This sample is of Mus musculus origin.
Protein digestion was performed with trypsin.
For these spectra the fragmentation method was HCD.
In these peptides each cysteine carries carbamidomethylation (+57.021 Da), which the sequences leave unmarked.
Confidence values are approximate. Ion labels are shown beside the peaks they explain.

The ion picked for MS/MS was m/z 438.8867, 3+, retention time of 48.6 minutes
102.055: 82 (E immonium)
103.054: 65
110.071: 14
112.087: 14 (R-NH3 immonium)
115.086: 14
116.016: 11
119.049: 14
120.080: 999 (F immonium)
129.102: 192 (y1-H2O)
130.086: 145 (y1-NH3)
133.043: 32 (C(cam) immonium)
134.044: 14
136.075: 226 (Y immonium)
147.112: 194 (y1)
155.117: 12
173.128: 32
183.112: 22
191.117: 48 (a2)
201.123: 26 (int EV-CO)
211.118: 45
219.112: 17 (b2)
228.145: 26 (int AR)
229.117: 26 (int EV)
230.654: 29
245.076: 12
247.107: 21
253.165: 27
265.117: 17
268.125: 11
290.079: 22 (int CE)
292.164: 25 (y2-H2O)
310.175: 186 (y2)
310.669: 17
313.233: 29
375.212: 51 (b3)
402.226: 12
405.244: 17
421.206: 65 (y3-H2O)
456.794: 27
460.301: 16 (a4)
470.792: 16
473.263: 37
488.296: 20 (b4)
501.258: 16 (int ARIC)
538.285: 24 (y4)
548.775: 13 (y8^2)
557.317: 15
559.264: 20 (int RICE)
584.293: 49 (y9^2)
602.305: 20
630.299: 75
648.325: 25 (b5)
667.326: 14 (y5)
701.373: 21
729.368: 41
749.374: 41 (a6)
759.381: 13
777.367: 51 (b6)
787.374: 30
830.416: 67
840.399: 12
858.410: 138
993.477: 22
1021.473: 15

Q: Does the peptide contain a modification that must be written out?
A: Modifications to report: none.

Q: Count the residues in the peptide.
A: It has 10 residues.

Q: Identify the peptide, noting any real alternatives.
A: FARICEVEYK
Estimated confidence: 0.99